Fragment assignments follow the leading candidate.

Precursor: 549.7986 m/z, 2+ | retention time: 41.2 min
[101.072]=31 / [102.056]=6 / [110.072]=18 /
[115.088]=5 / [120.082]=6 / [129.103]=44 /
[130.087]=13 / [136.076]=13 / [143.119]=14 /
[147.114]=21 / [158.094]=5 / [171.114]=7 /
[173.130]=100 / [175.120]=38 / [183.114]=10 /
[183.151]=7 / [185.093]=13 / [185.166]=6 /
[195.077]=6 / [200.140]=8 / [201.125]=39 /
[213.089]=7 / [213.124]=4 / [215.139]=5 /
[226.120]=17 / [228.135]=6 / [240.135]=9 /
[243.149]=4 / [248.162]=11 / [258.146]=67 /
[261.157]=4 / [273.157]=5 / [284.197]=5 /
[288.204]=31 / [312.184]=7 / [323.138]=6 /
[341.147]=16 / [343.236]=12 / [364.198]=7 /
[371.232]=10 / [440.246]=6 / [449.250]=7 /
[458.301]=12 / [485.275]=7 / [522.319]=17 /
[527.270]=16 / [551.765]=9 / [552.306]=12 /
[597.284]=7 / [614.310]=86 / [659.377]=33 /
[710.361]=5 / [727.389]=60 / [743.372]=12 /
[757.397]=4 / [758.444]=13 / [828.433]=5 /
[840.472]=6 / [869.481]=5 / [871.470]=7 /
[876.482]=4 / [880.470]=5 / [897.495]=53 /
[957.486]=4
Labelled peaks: y1 = 147.114, y2 = 248.162, y4 = 458.301, y7 = 659.377, y8 = 758.444, b2 = 213.089, b3 = 341.147, y1-H2O = 129.103, y1-NH3 = 130.087, y3-H2O = 343.236, y9-NH3 = 869.481, b2-H2O = 195.077, b3-H2O = 323.138, a2 = 185.093, Imm-Q = 101.072
What it could be:
  DPQVGGSPLTK [99%]
Elemental formula: C47H79N13O17
Monoisotopic mass: 1097.5717 Da
Intensity explained: 24%
Bond coverage: 6 of 10
Protein: Peroxisomal membrane protein PEX14 (PEX14, A0A1D8PSW1)
Position in protein: 15-25
Precursor neutral mass: 1097.583 Da
Stretches of unproven order: D1-P2, G5-S7, P8-L9
Likely co-fragmented peptide: SLGLLSSQHR (2+, m/z 549.31): y1 = 175.120, b2 = 201.125, b3 = 258.146, b4 = 371.232, y4 = 527.270, y6 = 727.389, y7 = 840.472, y8 = 897.495

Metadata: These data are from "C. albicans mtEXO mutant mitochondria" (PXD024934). The sample originates from Candida albicans. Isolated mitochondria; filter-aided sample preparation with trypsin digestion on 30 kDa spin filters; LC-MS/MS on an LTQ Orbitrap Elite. Sample details: material: isolated mitochondria; extract: FASP trypsin digest. Enzyme: trypsin. Instrument = LTQ Orbitrap Elite; fragmentation = HCD.